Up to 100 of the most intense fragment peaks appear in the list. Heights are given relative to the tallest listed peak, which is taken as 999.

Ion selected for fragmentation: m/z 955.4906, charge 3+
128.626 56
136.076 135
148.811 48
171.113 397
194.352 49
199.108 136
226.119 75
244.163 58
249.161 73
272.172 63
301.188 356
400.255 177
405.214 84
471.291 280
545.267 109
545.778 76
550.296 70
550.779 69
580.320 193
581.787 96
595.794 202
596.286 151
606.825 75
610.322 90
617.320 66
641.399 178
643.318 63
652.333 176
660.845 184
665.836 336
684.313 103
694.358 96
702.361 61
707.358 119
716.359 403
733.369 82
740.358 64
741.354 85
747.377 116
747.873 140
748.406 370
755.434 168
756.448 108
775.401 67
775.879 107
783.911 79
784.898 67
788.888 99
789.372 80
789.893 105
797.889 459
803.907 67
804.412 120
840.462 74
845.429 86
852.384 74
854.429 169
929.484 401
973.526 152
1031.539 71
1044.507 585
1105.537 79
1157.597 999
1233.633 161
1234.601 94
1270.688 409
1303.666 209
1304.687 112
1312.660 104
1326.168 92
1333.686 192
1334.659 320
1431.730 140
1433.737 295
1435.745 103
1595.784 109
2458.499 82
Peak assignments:
y2 244.163
y3 301.188
y4 400.255
y5 471.291
y7 641.399
y8 755.434
y9 929.484
y10 1044.507
y11 1157.597
y12 1270.688
y13 1433.737
y24 2+ 1333.686
b2 199.108
b5 580.320
b7 748.406
b9 973.526
b11 2+ 595.794
b12 1303.666
b12 2+ 652.333
b13 1431.730
b13 2+ 716.359
b14 2+ 797.889
b15 2+ 854.429
b12-H2O 2+ 643.318
b13-H2O 2+ 707.358
b14-H2O 2+ 788.888
b14-NH3 2+ 789.372
b15-H2O 2+ 845.429
a2 171.113
internal PQ 226.119
internal LQY 405.214
internal PQGC[Carbamidomethyl]LQ 684.313
Imm-Y 136.076
Candidates:
  TPPQRPAPQGC[Carbamidomethyl]LQYILDC[Propionamide]NGIAVGPK (0.90)
Modified residues: carbamidomethylation on C11 and propionamide on C18 | Calculated monoisotopic mass: 2863.4473 Da | Precursor error: +0.9 ppm | Share of listed intensity explained: 64% | Species: Rattus norvegicus | Residues the ladder does not order: T1-P2, P3-R5, P6-A7, P8-Q9, G10-C11, G20-I21, P25-K26

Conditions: Sample from Rattus norvegicus. Enzymatic digestion was performed using trypsin. Recorded with HCD fragmentation (instrument: Orbitrap Exploris 480).